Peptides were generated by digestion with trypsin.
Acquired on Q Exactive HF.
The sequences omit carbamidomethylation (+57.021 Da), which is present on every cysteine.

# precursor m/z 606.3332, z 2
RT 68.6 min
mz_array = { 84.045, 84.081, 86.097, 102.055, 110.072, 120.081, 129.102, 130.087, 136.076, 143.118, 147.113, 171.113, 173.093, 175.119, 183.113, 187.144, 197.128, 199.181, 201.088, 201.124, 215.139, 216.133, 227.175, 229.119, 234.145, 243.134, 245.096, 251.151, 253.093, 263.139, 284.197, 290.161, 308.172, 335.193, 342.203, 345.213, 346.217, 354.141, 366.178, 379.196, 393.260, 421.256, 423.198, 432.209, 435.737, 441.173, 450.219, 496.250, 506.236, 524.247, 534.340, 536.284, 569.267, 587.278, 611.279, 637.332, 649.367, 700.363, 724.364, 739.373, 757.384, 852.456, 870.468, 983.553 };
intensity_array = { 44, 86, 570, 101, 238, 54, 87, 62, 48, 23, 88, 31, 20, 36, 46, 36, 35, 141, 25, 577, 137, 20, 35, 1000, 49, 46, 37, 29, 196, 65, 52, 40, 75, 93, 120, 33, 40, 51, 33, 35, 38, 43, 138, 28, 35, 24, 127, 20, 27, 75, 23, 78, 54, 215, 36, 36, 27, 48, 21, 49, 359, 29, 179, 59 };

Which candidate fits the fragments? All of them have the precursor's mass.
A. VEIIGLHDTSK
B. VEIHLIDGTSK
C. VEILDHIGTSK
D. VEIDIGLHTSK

VEIIGLHDTSK, candidate A.

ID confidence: 0.99
Annotation: 84.045 (imm(E-H2O)) | 84.081 (imm(K-NH3)) | 86.097 (imm(L/I)) | 102.055 (imm(E)) | 110.072 (imm(H)) | 129.102 (y1-H2O) | 130.087 (y1-NH3) | 143.118 (int. IG-CO) | 147.113 (y1) | 171.113 (int. IG) | 199.181 (int. II-CO) | 201.124 (a2) | 215.139 (int. EI-CO) | 216.133 (y2-H2O) | 227.175 (int. II) | 229.119 (b2) | 234.145 (y2) | 243.134 (int. EI) | 251.151 (int. LH) | 253.093 (int. HD) | 284.197 (int. IIG) | 308.172 (int. GLH) | 335.193 (y3) | 342.203 (b3) | 354.141 (int. HDT) | 366.178 (int. LHD) | 379.196 (y7++) | 421.256 (int. IGLH) | 423.198 (int. GLHD) | 432.209 (y4-H2O) | 435.737 (y8++) | 441.173 (int. HDTS) | 450.219 (y4) | 569.267 (y5-H2O) | 587.278 (y5) | 700.363 (y6) | 739.373 (y7-H2O) | 757.384 (y7) | 852.456 (y8-H2O) | 870.468 (y8) | 983.553 (y9)